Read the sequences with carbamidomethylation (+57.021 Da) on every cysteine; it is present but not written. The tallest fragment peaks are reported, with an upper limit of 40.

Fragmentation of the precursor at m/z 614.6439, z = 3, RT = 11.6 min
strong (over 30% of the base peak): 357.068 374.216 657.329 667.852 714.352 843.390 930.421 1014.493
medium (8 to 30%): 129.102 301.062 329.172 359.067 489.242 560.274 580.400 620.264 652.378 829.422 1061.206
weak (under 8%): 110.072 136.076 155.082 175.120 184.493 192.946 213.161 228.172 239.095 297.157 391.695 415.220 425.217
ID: KVPAQQM[+15.9949]LSEGPADGAAR (99%)
Molecular formula: C76H128N24O27S; Backbone bonds with an ion: 10 of 17; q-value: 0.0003; Neutral mass: 1840.910 Da; Residues whose order the peaks leave open: K1-V2, P3-Q6, M7-L8, G15-A17
Peaks accounted for: 155.082 (internal GP), 175.120 (y1), 228.172 (b2), 297.157 (internal PAQ), 329.172 (y7^2), 374.216 (y4), 391.695 (b7-NH3^2), 425.217 (internal PAQQ), 489.242 (y5), 560.274 (y6), 652.378 (b6), 657.329 (y7), 714.352 (y8), 843.390 (y9), 930.421 (y10)

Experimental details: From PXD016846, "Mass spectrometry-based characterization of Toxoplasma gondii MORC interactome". The study's record names Toxoplasma gondii RH and Toxoplasma gondii PRU. Protease used: trypsin.